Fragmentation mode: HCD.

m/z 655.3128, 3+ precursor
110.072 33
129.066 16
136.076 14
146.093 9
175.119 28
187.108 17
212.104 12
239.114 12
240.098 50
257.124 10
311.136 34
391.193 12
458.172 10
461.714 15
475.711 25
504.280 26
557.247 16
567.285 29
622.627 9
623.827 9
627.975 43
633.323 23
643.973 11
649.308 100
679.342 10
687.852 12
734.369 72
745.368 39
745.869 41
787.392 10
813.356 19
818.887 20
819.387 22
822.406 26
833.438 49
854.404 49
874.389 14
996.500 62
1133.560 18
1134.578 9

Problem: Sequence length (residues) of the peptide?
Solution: Residues: 16.

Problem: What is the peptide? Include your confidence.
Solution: QQAM(+15.99)DQLHYVTELTDR (confidence 0.99)

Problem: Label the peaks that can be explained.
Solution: 110.072 is imm(H); 136.076 is imm(Y); 175.119 is y1; 239.114 is b2-H2O; 240.098 is b2-NH3; 257.124 is b2; 311.136 is b3-NH3; 391.193 is y3; 458.172 is b4-NH3; 475.711 is b8-H2O++; 504.280 is y4; 557.247 is b9-H2O++; 567.285 is y9++; 623.827 is y10++; 633.323 is y5; 649.308 is precursor-H2O+++; 679.342 is y11-NH3++; 687.852 is y11++; 734.369 is y6; 745.368 is y12++; 745.869 is y12++ M+1; 813.356 is b7-H2O; 818.887 is y13++; 819.387 is y13++ M+1; 822.406 is y14-CH4SO++; 833.438 is y7; 854.404 is y14++; 996.500 is y8; 1133.560 is y9

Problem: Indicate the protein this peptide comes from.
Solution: Guanylate-binding protein 2 (GBP2, P32456), residues 136 to 151.

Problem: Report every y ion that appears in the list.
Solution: y1, y3, y4, y5, y6, y7, y8, y9, y10, y11, y12, y13 and y14.

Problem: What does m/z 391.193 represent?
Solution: Assignment for m/z 391.193: y3, i.e. the last 3 residues (TDR), charge 1+.

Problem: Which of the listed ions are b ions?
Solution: b2.